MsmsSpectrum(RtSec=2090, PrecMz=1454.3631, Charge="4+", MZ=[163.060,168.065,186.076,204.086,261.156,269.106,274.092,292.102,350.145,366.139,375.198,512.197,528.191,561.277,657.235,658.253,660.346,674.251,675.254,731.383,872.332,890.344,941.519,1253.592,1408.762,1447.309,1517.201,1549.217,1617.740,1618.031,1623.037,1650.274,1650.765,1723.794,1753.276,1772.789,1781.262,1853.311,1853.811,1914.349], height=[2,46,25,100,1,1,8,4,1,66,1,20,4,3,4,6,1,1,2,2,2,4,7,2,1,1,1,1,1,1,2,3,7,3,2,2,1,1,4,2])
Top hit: not identified
Neutral mass: 5813.423 Da

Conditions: Digested with trypsin. The spectra were recorded with HCD fragmentation.